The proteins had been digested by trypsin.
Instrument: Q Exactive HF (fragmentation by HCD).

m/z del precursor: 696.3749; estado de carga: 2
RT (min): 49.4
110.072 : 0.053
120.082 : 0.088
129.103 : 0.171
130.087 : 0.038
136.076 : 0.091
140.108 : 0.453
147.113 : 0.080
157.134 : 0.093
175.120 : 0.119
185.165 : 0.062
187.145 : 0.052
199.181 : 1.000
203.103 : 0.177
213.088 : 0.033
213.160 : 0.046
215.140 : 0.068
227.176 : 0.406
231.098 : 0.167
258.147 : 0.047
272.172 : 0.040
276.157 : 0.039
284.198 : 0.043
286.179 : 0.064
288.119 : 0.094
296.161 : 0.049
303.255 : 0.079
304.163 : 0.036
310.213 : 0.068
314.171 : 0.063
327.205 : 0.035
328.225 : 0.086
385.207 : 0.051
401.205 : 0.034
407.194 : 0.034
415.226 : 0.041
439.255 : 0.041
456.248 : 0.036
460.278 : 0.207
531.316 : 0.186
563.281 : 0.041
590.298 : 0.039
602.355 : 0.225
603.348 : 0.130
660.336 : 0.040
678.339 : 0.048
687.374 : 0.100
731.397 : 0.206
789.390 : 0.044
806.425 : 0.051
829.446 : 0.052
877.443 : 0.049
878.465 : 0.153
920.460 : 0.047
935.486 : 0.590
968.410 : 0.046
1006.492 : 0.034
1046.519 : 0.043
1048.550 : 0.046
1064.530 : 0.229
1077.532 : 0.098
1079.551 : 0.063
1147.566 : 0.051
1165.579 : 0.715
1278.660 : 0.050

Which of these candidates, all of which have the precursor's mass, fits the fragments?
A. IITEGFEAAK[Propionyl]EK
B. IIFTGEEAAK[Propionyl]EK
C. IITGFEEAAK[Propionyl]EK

Which one? A, IITEGFEAAK[Propionyl]EK.

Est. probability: 90%
Annotation:
120.082: Imm-F
129.103: y(1)-H2O
130.087: y(1)-NH3
147.113: y(1)
187.145: int(IT-CO)
199.181: a(2)
203.103: int(TE-CO)
213.088: int(TE-H2O)
215.140: int(IT)
227.176: b(2)
231.098: int(TE)
258.147: y(2)-H2O
276.157: y(2)
286.179: int(K[Propionyl]E-CO)
288.119: int(TEG)
296.161: int(K[Propionyl]E-H2O)
310.213: b(3)-H2O
314.171: int(K[Propionyl]E)
327.205: int(AAK[Propionyl])
328.225: b(3)
385.207: int(AK[Propionyl]E)
401.205: int(ITEG)
439.255: b(4)-H2O
456.248: int(EAAK[Propionyl])
460.278: y(3)
531.316: y(4)
602.355: y(5)
687.374: parent-H2O^2
731.397: y(6)
878.465: y(7)
935.486: y(8)
1046.519: y(9)-H2O
1064.530: y(9)
1147.566: y(10)-H2O
1165.579: y(10)
1278.660: y(11)